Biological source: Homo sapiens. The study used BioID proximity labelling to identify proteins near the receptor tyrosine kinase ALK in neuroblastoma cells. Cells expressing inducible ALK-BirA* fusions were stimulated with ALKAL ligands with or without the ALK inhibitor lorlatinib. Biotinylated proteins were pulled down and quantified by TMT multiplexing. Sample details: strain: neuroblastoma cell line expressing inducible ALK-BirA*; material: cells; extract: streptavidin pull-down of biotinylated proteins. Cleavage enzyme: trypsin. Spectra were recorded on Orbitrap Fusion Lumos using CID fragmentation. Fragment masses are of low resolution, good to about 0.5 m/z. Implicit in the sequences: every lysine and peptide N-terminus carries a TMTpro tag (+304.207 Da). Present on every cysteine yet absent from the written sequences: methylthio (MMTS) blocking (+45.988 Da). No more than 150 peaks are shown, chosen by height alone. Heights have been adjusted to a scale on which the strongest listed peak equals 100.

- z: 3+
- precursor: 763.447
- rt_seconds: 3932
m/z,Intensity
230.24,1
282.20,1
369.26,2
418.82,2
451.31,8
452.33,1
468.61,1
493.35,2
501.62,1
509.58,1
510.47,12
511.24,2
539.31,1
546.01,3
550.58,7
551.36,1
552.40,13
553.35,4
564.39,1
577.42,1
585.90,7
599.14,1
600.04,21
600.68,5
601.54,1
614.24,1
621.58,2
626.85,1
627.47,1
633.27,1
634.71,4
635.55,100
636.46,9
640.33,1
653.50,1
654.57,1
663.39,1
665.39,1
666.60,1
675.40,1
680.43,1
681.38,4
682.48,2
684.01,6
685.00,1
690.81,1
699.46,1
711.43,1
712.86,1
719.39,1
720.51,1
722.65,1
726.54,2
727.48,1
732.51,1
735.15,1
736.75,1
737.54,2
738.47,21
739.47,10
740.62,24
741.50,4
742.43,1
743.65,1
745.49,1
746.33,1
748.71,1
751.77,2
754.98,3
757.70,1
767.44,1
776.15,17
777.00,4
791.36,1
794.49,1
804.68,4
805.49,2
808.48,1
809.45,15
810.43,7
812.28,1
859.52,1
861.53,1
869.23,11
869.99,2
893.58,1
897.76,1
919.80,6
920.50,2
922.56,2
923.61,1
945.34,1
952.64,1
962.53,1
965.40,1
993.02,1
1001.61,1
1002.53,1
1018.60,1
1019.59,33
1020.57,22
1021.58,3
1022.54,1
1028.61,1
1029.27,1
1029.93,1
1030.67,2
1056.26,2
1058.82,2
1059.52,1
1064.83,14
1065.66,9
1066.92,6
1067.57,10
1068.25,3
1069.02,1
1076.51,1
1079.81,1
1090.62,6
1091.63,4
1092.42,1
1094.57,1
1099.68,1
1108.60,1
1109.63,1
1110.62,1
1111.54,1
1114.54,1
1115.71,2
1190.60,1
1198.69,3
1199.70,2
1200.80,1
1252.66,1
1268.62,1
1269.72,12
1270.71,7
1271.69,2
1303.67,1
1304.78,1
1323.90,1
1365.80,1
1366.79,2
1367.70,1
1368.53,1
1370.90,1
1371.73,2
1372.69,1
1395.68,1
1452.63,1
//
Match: KVCNVAPIAGETK
Reliability: confident, 99%
Theoretical neutral mass: 2287.3214 Da
Share of listed intensity explained: 68%
Cleavages seen: 9 of 12
From protein: Nucleolar GTP-binding protein 2 (GNL2, Q13823)
Observed mass: 2287.319 Da
Order taken from the database: K1-C3, N4-V5
What each peak is: 635.55 b6++, 1019.59 y7, 740.62 b8++, 1020.57 y7 13C, 738.47 y4, 600.04 b5++, 776.15 b9++, 809.45 y5, 552.40 y2, 510.47 y7++, 1269.72 b6, 869.23 b11++, 739.47 y4 13C, 451.31 y1, 1270.71 b6 13C, 810.43 y5 13C, 919.80 b12++, 1090.62 y8, 684.01 b7++, 681.38 y3, 1091.63 y8 13C, 553.35 y2 13C, 804.68 b10++, 546.01 y8++, 1198.69 b5, 1366.79 b7, 922.56 y6, 493.35 b3++, 1199.70 b5 13C, 682.48 y3 13C, 1367.70 b7 13C, 923.61 y6 13C, 452.33 y1 13C